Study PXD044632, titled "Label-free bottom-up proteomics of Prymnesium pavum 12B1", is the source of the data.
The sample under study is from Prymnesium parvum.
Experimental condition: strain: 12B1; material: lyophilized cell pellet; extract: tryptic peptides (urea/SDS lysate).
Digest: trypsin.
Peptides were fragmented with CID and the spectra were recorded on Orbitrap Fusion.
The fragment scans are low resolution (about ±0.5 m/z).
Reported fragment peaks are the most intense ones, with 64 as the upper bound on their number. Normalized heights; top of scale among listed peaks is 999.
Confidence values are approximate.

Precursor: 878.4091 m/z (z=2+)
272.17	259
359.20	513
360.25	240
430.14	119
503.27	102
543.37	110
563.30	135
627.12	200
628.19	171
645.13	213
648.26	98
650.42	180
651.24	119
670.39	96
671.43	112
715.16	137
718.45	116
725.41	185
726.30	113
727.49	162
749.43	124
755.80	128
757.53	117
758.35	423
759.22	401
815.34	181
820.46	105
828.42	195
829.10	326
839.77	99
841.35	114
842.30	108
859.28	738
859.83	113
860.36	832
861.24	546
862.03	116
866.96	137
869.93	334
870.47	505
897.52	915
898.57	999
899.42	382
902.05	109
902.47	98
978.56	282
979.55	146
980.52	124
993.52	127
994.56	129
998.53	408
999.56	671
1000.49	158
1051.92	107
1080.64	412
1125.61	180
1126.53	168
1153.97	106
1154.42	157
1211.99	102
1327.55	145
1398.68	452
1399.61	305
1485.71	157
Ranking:
  C[Pyro-carbamidomethyl]IEDSGLTPEQIASPR: 60%
Precursor neutral mass: 1754.804 Da
Interpreted peaks:
272.17	259 (y2)
359.20	513 (y3)
360.25	240 (n/a)
430.14	119 (y4)
503.27	102 (n/a)
543.37	110 (y5)
563.30	135 (n/a)
627.12	200 (b6-H2O)
628.19	171 (n/a)
645.13	213 (b6)
648.26	98 (n/a)
650.42	180 (n/a)
651.24	119 (n/a)
670.39	96 (n/a)
671.43	112 (y6)
715.16	137 (n/a)
718.45	116 (n/a)
725.41	185 (n/a)
726.30	113 (n/a)
727.49	162 (n/a)
749.43	124 (n/a)
755.80	128 (n/a)
757.53	117 (n/a)
758.35	423 (b7)
759.22	401 (n/a)
815.34	181 (n/a)
820.46	105 (n/a)
828.42	195 (n/a)
829.10	326 (n/a)
839.77	99 (n/a)
841.35	114 (b8-H2O)
842.30	108 (n/a)
859.28	738 (b8)
859.83	113 (n/a)
860.36	832 (n/a)
861.24	546 (n/a)
862.03	116 (n/a)
866.96	137 (n/a)
869.93	334 (n/a)
870.47	505 (n/a)
897.52	915 (y8)
898.57	999 (n/a)
899.42	382 (n/a)
902.05	109 (n/a)
902.47	98 (n/a)
978.56	282 (n/a)
979.55	146 (n/a)
980.52	124 (n/a)
993.52	127 (n/a)
994.56	129 (n/a)
998.53	408 (y9)
999.56	671 (n/a)
1000.49	158 (n/a)
1051.92	107 (n/a)
1080.64	412 (n/a)
1125.61	180 (n/a)
1126.53	168 (n/a)
1153.97	106 (n/a)
1154.42	157 (n/a)
1211.99	102 (n/a)
1327.55	145 (n/a)
1398.68	452 (n/a)
1399.61	305 (n/a)
1485.71	157 (n/a)